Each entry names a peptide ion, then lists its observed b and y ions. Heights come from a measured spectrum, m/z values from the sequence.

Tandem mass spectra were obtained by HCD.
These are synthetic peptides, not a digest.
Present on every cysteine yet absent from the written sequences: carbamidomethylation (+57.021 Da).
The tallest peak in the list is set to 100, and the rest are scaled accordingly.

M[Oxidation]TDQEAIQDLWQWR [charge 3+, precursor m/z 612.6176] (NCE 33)
175.119 , 23 <y1>
249.090 , 11 <b2>
338.172 , 2 <y4^2>
361.198 , 28 <y2>
364.117 , 9 <b3>
394.714 , 1 <y5^2>
489.257 , 42 <y3>
492.176 , 16 <b4>
621.218 , 35 <b5>
675.336 , 100 <y4>
692.256 , 52 <b6>
788.420 , 43 <y5>
805.340 , 13 <b7>
903.447 , 69 <y6>
933.398 , 1 <b8>
1031.506 , 43 <y7>
1048.425 , 6 <b9>
1144.590 , 5 <y8>
1161.509 , 1 <b10>

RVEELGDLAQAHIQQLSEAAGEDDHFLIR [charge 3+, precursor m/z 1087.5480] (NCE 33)
175.119 , 76 <y1>
288.203 , 14 <y2>
492.261 , 21 <b9^2>
514.262 , 28 <b4>
556.291 , 13 <b10^2>
660.339 , 97 <b12^2>
685.414 , 86 <y5>
716.881 , 18 <b13^2>
780.910 , 67 <b14^2>
799.394 , 46 <b7>
800.441 , 23 <y6>
844.939 , 76 <b15^2>
901.481 , 30 <b16^2>
944.997 , 16 <b17^2>
983.516 , 37 <b9>
1009.519 , 15 <b18^2>
1044.511 , 13 <y8>
1101.532 , 39 <y9>
1111.574 , 24 <b10>
1172.569 , 34 <y10>
1173.588 , 17 <b22^2>
1182.611 , 100 <b11>
1243.607 , 42 <y11>
1288.615 , 17 <b24^2>
1289.138 , 28 <y23^2>
1319.670 , 30 <b12>
1372.649 , 28 <y12>
1459.681 , 58 <y13>
1560.813 , 16 <b14>
1572.765 , 34 <y14>

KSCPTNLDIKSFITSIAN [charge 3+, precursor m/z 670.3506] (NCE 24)
133.061 , 99 <y1>
204.098 , 86 <y2>
376.165 , 5 <b3>
404.214 , 5 <y4>
505.262 , 6 <y5>
574.265 , 4 <b5>
604.830 , 6 <y11^2>
696.353 , 14 <b12^2>
752.895 , 31 <b13^2>
801.392 , 12 <b7>
803.419 , 19 <b14^2>
846.935 , 100 <b15^2>
903.477 , 73 <b16^2>
916.419 , 10 <b8>
938.995 , 71 <b17^2>
1029.503 , 17 <b9>

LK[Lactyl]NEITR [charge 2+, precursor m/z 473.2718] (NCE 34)
175.119 , 16 <y1>
276.167 , 7 <y2>
314.207 , 10 <b2>
389.251 , 10 <y3>
416.730 , 5 <y6^2>
428.250 , 2 <b3>
518.293 , 13 <y4>
557.293 , 2 <b4>
632.336 , 100 <y5>
832.452 , 41 <y6>

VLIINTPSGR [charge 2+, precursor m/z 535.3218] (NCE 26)
213.160 , 86 <b2>
319.172 , 1 <y3>
326.244 , 48 <b3>
372.704 , 3 <y7^2>
416.225 , 31 <y4>
429.246 , 13 <y8^2>
439.328 , 7 <b4>
485.788 , 4 <y9^2>
517.273 , 24 <y5>
553.371 , 2 <b5>
631.316 , 100 <y6>
654.419 , 2 <b6>
744.400 , 100 <y7>
857.484 , 78 <y8>
970.568 , 5 <y9>

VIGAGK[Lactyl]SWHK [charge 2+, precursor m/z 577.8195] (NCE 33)
147.113 , 6 <y1>
213.160 , 15 <b2>
270.181 , 10 <b3>
284.172 , 11 <y2>
341.218 , 1 <b4>
407.714 , 4 <y6^2>
443.233 , 5 <y7^2>
470.251 , 5 <y3>
471.743 , 16 <y8^2>
528.285 , 12 <y9^2>
557.283 , 10 <y4>
757.399 , 3 <y5>
814.421 , 18 <y6>
885.458 , 7 <y7>
942.479 , 100 <y8>
1008.526 , 1 <b9>
1055.563 , 5 <y9>

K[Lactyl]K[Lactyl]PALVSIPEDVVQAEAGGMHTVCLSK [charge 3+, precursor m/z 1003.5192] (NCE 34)
147.113 , 7 <y1>
201.123 , 2 <b2^2>
234.145 , 11 <y2>
347.229 , 6 <y3>
401.239 , 100 <b2>
498.292 , 5 <b3>
569.329 , 12 <b4>
682.413 , 17 <b5>
781.482 , 20 <b6>
868.514 , 7 <b7>
981.598 , 16 <b8>
1032.496 , 7 <y9>
1089.518 , 10 <y10>

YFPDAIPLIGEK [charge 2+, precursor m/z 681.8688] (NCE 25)
311.139 , 9 <b2>
333.177 , 1 <y3>
526.803 , 100 <y10^2>
600.337 , 4 <y11^2>
656.398 , 14 <y6>
769.482 , 2 <y7>
840.519 , 4 <y8>
955.546 , 3 <y9>
1052.599 , 26 <y10>